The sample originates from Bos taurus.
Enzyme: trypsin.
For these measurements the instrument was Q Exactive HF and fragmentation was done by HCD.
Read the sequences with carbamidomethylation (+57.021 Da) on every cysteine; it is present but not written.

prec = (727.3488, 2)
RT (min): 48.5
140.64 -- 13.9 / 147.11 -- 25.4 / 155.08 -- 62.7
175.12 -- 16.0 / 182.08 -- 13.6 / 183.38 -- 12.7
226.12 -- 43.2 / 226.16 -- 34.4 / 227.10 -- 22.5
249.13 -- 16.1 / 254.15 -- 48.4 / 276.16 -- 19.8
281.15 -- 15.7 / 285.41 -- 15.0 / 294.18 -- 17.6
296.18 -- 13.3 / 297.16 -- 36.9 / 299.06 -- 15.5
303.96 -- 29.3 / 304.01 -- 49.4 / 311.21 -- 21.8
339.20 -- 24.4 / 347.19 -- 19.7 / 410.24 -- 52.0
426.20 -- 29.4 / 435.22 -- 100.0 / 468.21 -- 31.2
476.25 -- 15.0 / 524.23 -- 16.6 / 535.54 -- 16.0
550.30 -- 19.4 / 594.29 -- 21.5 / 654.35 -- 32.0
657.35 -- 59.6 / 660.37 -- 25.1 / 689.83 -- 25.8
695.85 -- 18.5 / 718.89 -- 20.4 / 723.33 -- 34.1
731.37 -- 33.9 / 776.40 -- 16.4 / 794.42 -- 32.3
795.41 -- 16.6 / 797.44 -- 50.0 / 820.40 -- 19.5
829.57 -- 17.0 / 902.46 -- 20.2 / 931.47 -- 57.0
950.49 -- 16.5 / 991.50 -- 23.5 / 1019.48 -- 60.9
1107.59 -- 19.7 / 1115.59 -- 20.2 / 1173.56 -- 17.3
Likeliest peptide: AGAPEPAEPAQPGVY (prob. 99%)
PTMs: none | Elemental formula: C65H96N16O22 | Share of listed intensity explained: 31% | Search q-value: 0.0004 | Protein: Vasopressin-neurophysin 2-copeptin (AVP, P01180) | Position in protein: 152-166 | Organism: Bos taurus | Precursor neutral mass: 1452.683 Da | Specificity: one end was not made by the enzyme | Residues whose order the peaks leave open: A1-P4, P6-A7, P9-Q11, P12-G13
Identified fragments: 182.08 -> y1 | 226.12 -> internal GAP | 254.15 -> internal PGV | 281.15 -> y2 | 297.16 -> b4 | 426.20 -> b5 | 435.22 -> y4 | 550.30 -> internal PAQPGV | 594.29 -> b7 | 723.33 -> b8 | 731.37 -> y7 | 1019.48 -> b11 | 1173.56 -> b13